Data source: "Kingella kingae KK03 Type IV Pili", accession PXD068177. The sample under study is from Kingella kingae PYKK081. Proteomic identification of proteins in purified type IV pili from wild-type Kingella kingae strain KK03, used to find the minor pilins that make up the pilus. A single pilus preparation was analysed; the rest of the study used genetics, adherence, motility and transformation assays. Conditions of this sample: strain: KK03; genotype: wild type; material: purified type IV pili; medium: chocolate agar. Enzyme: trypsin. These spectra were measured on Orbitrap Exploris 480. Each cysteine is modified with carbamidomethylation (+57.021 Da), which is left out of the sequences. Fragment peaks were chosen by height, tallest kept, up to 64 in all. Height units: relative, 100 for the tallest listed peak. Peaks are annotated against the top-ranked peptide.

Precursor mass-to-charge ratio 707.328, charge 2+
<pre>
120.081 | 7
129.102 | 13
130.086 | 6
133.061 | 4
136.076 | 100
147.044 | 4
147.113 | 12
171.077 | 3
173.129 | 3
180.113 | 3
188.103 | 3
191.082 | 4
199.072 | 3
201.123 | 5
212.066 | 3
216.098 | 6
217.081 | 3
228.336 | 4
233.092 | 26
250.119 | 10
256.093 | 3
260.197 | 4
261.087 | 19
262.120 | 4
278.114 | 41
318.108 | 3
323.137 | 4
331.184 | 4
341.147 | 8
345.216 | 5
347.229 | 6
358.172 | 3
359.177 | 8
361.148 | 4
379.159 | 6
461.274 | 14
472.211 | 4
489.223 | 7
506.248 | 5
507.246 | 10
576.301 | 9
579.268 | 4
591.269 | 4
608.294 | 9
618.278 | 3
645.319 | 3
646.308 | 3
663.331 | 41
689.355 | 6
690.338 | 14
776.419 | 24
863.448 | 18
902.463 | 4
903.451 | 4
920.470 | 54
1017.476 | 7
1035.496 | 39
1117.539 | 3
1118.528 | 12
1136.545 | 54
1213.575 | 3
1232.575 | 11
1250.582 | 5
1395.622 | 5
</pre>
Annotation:
147.11 y1 +K
260.20 y2 +L
347.23 y3 +S
461.27 y4 +N
576.30 y5 +D
663.33 y6 +S
776.42 y7 +L
863.45 y8 +S
920.47 y9 +G
1035.50 y10 +D
1136.55 y11 +T
1250.58 y12 +N
278.11 b2 +YN
379.16 b3 +T
129.10 y1-H2O
130.09 y1-NH3
645.32 y6-H2O
646.31 y6-NH3
902.46 y9-H2O
903.45 y9-NH3
1118.53 y11-H2O
1232.58 y12-H2O
261.09 b2-NH3
361.15 b3-H2O
250.12 a2
173.13 int(SL-CO)
188.10 int(NT-CO)
199.07 int(TD-H2O)
201.12 int(SL)
216.10 int(NT)
217.08 int(TD)
136.08 imm. Y
Suggested sequence: YNTDGSLSDNSLK - 99%
Mods: none; Bonds covered: 12 of 12; Protein: PilC1 (pilC1, B6SE66); Residues: 838-850